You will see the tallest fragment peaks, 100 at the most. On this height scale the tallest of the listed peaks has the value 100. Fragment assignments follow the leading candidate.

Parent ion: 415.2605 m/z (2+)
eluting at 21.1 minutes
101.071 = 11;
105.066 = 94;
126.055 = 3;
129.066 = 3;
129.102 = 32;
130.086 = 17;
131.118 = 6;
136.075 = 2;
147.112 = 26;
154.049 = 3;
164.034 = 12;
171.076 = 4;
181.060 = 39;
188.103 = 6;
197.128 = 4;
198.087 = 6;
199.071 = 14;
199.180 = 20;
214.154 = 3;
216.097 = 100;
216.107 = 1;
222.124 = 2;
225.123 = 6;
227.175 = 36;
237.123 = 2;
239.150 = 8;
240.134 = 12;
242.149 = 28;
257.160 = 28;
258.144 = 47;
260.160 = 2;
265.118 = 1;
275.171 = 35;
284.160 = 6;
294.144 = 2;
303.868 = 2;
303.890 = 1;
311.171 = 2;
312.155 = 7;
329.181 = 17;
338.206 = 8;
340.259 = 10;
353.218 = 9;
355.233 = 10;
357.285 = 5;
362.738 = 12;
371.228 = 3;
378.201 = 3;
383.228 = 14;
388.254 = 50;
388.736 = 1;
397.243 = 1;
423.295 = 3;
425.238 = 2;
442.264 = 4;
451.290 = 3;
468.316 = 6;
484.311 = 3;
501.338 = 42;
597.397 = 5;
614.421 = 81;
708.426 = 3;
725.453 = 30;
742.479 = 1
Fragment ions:
147.112,y1 +K
275.171,y2 +Q
388.254,y3 +L
501.338,y4 +L
614.421,y5 +L
742.479,y6 +Q
216.097,b2 +SQ
329.181,b3 +L
442.264,b4 +L
129.102,y1-H2O
130.086,y1-NH3
257.160,y2-H2O
258.144,y2-NH3
371.228,y3-NH3
484.311,y4-NH3
597.397,y5-NH3
725.453,y6-NH3
198.087,b2-H2O
199.071,b2-NH3
311.171,b3-H2O
312.155,b3-NH3
425.238,b4-NH3
188.103,a2
199.180,internal-LL-CO
214.154,internal-QL-CO
227.175,internal-LL
242.149,internal-QL
340.259,internal-LLL
355.233,internal-QLL
468.316,internal-QLLL
101.071,immonium Q
Rank 1: SQLLLQK - good; or SQLILQK - speculative
I/L variants: identical fragment masses.
PTMs: none | Mass error: -0.5 ppm | Share of listed intensity explained: 71% | Order not shown by the fragments: none

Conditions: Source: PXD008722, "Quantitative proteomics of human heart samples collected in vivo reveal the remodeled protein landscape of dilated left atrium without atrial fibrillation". Biological source: Homo sapiens. Recorded for this sample: material: right atrium biopsy; clinical group: mitral valve regurgitation; fraction: 11. Proteins were cut into peptides with trypsin. Fragment spectra were generated by HCD and measured on Q Exactive.